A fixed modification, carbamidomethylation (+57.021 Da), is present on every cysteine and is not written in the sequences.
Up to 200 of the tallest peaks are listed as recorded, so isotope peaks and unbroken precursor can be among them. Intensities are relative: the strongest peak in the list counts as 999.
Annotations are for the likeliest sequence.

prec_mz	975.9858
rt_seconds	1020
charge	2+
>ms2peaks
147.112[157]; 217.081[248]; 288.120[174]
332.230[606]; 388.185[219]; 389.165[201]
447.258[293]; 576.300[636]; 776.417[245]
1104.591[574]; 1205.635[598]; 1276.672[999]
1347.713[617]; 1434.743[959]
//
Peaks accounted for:
- 147.112: y1+ +K
- 332.230: y3+ +GK
- 447.258: y4+ +D
- 576.300: y5+ +E
- 776.417: y7+ +TV
- 1104.591: y10+ +SQL
- 1205.635: y11+ +T
- 1276.672: y12+ +A
- 1347.713: y13+ +A
- 1434.743: y14+ +S
- 288.120: b3+ +ATD
- 389.165: b4+ +T
- 217.081: int. TD
- 388.185: int. TQSA
Peptide candidates: {"ATDTQSAATSQLTVEDGKK": "99%"}
Modifications: none
Molecular formula: C79H135N23O34
Monoisotopic mass: 1949.9542 Da
Precursor mass error: +1.5 ppm
Explained intensity: 100%
Bonds covered: 12 of 18
Observed mass: 1949.957 Da
Residues whose order the peaks leave open: A1-D3, S10-L12, T13-V14, G17-K18

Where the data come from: Sample origin: Microbacterium sp. Protease used: trypsin. What were the spectra measured on? Q Exactive HF.